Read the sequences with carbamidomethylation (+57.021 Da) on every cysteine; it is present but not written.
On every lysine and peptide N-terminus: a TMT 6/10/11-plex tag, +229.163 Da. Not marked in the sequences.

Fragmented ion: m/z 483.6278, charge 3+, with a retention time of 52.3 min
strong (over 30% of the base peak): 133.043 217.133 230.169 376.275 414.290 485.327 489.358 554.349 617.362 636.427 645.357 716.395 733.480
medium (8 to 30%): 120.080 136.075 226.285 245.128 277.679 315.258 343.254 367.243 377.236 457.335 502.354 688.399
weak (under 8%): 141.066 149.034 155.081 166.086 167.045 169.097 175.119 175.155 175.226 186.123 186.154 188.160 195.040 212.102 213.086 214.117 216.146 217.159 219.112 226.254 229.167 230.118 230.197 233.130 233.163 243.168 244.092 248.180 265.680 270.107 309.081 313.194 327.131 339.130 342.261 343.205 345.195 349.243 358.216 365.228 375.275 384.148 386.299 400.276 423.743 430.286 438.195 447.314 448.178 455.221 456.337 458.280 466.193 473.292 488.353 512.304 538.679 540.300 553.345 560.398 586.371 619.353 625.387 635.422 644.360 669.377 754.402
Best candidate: LAACAPFLK
Chance of being right: 99%
Formula: C62[13C]8H115N13[15N]2O15S
Share of listed intensity explained: 70%
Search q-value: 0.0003
Residues whose order the peaks leave open: none
Peak assignments:
ion	m/z
F immonium	120.080
C(cam) immonium	133.043
AP internal	169.097
PF-CO internal	217.133
tag ion	230.169
PF internal	245.128
a(1)	315.258
b(1)	343.254
y(4)(2+)	367.243
y(1)	376.275
a(2)	386.299
b(2)	414.290
a(3)	457.335
b(3)	485.327
y(2)	489.358
a(4)	617.362
y(3)	636.427
b(4)	645.357
a(5)	688.399
b(5)	716.395
y(4)	733.480

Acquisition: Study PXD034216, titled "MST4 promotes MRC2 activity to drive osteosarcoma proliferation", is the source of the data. In terms of species, the sample is from Homo sapiens. Sample conditions: strain: SaOS-2; material: osteosarcoma cells; tmt mix: MST4 overexpression and empty vector control, three replicates each. The protease here was trypsin. For these measurements the instrument was Orbitrap Fusion and fragmentation was done by HCD.